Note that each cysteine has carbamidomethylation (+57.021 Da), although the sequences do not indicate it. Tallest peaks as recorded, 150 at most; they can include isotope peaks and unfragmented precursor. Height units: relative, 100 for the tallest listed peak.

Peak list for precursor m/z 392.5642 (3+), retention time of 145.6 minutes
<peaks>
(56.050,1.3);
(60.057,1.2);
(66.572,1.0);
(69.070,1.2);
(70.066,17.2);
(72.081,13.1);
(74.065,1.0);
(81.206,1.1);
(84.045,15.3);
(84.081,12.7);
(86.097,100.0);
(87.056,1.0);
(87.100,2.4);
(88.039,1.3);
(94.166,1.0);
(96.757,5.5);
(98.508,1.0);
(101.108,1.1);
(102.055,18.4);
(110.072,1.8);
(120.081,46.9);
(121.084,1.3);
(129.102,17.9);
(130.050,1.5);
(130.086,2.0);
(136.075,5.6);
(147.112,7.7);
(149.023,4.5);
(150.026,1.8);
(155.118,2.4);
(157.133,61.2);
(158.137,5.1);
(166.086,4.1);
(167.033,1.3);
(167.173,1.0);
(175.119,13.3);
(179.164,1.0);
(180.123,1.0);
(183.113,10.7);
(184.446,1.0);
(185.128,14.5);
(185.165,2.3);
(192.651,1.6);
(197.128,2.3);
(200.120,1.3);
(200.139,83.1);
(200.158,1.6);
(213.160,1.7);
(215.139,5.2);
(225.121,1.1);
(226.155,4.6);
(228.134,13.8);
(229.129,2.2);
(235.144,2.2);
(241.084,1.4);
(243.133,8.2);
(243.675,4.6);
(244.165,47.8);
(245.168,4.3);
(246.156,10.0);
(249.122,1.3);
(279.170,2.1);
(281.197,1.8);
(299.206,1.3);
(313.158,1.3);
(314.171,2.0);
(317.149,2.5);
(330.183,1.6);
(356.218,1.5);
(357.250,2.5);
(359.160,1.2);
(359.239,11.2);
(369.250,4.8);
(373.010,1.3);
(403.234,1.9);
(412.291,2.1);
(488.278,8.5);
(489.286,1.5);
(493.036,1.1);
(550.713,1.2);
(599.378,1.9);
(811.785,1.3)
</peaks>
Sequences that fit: {"AKVIFEELAR": "99%"}
Elemental formula: C54H90N14O15; Precursor error: -0.2 ppm; Bonds covered: 7 of 9; Precursor neutral mass: 1174.671 Da; Order not shown by the fragments: A1-K2, F5-E6
Interpreted peaks:
- immonium V, 72.081
- immonium E-18, 84.045
- immonium K-17, 84.081
- immonium L/I, 86.097
- immonium L/I 13C, 87.100
- immonium K, 101.108
- immonium E, 102.055
- immonium F, 120.081
- immonium F 13C, 121.084
- internal LA-28, 157.133
- internal LA-28 13C, 158.137
- y1, 175.119
- y3^2, 180.123
- b2-17, 183.113
- internal LA, 185.128
- internal VI-28, 185.165
- b2, 200.139
- internal VI, 213.160
- internal EL-28, 215.139
- internal EL-18, 225.121
- y2-17, 229.129
- internal EL, 243.133
- y2, 246.156
- b3-18, 281.197
- b3, 299.206
- internal ELA, 314.171
- y3, 359.239
- b4, 412.291
- y4, 488.278
- y4 13C, 489.286

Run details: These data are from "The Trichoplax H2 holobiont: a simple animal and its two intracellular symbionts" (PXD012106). Organism of origin: Trichoplax sp. H2. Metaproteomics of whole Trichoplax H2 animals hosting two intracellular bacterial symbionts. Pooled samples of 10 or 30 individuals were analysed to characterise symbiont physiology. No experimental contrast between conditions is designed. The sample: material: whole animals. Protein cleavage by trypsin. Data were collected with HCD fragmentation on Q Exactive.